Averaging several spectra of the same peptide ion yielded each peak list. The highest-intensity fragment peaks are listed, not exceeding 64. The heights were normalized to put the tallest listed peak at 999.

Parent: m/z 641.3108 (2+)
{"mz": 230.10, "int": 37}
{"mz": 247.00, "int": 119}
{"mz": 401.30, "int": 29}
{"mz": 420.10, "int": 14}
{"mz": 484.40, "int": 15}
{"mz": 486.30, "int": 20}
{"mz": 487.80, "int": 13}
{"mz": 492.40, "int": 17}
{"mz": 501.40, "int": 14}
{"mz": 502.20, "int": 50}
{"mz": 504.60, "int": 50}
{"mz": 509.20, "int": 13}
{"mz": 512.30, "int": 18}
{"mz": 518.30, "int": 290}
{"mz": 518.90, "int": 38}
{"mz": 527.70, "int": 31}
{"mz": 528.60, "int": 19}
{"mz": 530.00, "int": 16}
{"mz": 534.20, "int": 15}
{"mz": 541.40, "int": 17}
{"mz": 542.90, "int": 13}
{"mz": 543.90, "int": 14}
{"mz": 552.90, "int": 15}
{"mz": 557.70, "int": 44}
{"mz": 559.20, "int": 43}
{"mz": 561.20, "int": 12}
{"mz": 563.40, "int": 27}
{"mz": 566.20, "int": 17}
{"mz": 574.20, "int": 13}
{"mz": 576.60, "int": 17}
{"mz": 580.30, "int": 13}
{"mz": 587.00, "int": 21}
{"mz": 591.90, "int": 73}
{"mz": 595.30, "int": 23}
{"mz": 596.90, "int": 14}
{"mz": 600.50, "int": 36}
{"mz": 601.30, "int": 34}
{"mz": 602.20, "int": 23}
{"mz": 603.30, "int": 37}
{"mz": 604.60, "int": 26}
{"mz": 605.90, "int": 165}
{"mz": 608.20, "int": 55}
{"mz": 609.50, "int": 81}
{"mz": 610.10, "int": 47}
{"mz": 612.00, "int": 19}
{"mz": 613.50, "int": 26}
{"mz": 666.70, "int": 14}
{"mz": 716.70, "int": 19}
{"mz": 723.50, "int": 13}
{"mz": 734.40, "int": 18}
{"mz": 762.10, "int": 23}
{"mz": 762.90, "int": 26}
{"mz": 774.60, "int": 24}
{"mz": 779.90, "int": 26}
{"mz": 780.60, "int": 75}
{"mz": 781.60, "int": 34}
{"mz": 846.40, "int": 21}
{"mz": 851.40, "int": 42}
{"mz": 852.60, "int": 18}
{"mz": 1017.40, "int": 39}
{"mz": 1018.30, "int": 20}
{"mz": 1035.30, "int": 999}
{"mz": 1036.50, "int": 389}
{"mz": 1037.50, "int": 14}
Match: VM[+15.9949]PSAGGYINEK
ID confidence: very strong, 99%
PTMs: oxidation on M2
Calculated monoisotopic mass: 1280.6071 Da
Explained intensity: 59%
Order taken from the database: P3-S4, G7-K12
Peak labels: 1035.30 is y_10; 1036.50 is y_10 isotope; 518.30 is y_10^2+; 247.00 is b_2; 591.90 is y_11^2+; 502.20 is b_5; 559.20 is b_6; 851.40 is y_8; 1017.40 is y_10-H2O; 1018.30 is y_10-H2O isotope; 852.60 is y_8 isotope

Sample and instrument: The biological material was derived from Schizosaccharomyces pombe. Tandem mass spectra were obtained by CID. The fragment scans are low resolution (about ±0.5 m/z).